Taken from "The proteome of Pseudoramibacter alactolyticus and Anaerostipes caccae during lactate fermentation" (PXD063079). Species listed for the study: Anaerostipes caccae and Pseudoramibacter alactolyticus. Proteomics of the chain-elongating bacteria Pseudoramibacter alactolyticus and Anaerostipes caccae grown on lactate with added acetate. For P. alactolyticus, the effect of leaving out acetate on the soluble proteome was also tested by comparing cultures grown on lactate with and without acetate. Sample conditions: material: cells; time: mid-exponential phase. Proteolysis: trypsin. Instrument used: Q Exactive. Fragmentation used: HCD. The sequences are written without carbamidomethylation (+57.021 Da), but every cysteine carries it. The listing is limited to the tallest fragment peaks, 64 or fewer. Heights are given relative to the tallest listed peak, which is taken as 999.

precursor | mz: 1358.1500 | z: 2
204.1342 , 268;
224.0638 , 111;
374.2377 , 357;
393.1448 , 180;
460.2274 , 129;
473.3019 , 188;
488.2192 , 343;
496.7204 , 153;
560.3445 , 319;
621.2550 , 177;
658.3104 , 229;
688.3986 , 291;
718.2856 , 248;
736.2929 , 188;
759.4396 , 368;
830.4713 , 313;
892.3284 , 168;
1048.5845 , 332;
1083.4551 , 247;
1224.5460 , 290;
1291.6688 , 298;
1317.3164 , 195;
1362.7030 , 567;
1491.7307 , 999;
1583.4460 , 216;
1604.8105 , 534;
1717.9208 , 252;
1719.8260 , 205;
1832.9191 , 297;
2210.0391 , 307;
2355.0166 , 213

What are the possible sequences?
1. TGM[+15.9949]SIDDFDLIEANEAFAAQSVAVGK - 99%

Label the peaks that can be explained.
204.1342: y2
374.2377: y4
473.3019: y5
560.3445: y6
688.3986: y7
759.4396: y8
830.4713: y9
1048.5845: y11
1291.6688: y13
1362.7030: y14
1491.7307: y15
1604.8105: y16
1717.9208: y17
1832.9191: y18
2210.0391: y21
393.1448: b4
621.2550: b6
736.2929: b7
1224.5460: b11
488.2192: b5-H2O

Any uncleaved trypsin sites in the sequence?
Missed sites: 0.